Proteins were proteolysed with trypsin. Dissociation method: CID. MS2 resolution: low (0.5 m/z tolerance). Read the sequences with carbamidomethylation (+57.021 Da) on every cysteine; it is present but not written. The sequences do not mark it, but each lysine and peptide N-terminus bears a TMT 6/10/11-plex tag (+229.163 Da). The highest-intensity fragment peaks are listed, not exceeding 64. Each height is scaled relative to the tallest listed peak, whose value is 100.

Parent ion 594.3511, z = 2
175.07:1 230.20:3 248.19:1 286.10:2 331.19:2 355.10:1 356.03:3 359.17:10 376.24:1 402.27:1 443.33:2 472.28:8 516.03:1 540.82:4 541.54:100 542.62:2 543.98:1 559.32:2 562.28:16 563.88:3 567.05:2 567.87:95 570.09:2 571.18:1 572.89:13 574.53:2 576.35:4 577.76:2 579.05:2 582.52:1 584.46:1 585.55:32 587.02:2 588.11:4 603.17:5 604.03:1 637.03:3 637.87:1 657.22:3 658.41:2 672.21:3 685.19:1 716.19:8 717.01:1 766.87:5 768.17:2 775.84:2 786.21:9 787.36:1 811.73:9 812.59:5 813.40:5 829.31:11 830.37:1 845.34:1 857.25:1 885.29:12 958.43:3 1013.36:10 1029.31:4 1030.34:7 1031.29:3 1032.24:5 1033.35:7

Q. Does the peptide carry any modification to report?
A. No modification to report.

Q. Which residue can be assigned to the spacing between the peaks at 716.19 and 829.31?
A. Subtraction gives 113.12, which matches the residue mass of leucine or isoleucine (L/I) (113.08).

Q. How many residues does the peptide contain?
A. Number of residues: 8.

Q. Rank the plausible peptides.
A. EILSNVQR (confidence 0.99)

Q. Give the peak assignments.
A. p-H2O++ (585.55); b(6) (885.29); y(7) (829.31); b(1) (359.17); b(7) (1013.36); b(5) (786.21); y(6) (716.19); b(2) (472.28); y(5) (603.17); b(4) (672.21); b(3)-H2O (567.05); a(1) (331.19); y(7) 13C (830.37); b(5) 13C (787.36); y(5) 13C (604.03); y(6) 13C (717.01)